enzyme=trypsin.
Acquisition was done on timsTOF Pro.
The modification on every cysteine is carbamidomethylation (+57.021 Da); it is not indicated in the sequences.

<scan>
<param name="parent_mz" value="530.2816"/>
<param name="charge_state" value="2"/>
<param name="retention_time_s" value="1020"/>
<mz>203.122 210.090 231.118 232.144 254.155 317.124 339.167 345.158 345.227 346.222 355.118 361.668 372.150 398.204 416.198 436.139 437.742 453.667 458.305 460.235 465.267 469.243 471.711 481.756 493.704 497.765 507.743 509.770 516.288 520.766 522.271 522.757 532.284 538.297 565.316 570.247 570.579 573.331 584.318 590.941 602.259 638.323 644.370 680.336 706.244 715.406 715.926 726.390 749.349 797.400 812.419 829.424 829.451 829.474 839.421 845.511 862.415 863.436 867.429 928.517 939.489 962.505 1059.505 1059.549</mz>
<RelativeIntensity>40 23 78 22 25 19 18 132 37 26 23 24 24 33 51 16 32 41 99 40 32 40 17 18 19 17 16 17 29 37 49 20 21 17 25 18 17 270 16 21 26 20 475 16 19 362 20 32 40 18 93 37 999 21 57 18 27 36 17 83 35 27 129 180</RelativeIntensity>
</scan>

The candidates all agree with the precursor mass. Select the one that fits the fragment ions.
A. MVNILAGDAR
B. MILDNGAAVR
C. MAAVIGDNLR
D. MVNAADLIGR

Option D.

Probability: 99%
Fragment annotation:
* 203.12 = a(2)
* 231.12 = b(2)
* 232.14 = y(2)
* 345.16 = b(3)
* 345.23 = y(3)
* 372.15 = internal NAAD
* 416.20 = b(4)
* 458.31 = y(4)
* 573.33 = y(5)
* 602.26 = b(6)
* 644.37 = y(6)
* 715.41 = y(7)
* 812.42 = y(8)-NH3
* 829.45 = y(8)
* 867.43 = b(9)-H2O
* 928.52 = y(9)